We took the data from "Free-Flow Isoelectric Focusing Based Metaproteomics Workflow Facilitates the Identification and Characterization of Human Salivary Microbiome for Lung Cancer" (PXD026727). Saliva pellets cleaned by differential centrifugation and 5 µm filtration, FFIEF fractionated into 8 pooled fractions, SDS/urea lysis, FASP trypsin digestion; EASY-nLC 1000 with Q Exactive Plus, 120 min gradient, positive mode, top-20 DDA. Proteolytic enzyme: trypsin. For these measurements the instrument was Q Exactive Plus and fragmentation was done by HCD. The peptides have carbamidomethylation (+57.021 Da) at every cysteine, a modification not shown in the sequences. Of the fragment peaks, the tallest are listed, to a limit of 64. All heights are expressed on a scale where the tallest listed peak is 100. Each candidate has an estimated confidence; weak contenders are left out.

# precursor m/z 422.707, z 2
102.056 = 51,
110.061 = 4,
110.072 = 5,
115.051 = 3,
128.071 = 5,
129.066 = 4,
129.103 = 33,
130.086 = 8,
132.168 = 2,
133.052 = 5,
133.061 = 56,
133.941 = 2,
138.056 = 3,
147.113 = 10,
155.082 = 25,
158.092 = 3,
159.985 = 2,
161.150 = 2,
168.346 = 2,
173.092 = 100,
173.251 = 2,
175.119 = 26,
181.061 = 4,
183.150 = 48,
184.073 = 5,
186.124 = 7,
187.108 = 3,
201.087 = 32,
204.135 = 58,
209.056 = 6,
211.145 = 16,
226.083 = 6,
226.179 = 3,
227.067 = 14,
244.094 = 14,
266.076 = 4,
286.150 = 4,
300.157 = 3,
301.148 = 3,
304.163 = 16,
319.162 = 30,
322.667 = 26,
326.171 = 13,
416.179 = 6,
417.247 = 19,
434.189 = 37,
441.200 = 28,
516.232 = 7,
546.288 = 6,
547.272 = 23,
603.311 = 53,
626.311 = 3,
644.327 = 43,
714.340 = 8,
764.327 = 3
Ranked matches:
- AEPIDDGK | near certain
Molecular formula: C35H57N9O15 | Calculated monoisotopic mass: 843.3974 Da | Intensity explained: 64% | Bond coverage: 6 of 7 | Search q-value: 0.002 | Measured neutral mass: 843.399 Da | Order taken from the database: A1-E2
Labelled peaks:
immonium E: 102.056
y1-H2O: 129.103
y1-NH3: 130.086
y1: 147.113
a2: 173.092
internal PI-CO: 183.150
y2-H2O: 186.124
y2-NH3: 187.108
b2: 201.087
y2: 204.135
internal PI: 211.145
y3-H2O: 301.148
y3: 319.162
y6(2+): 322.667
internal PID: 326.171
y4-H2O: 416.179
y4: 434.189
internal PIDD: 441.200
y5: 547.272
y6-H2O: 626.311
y6: 644.327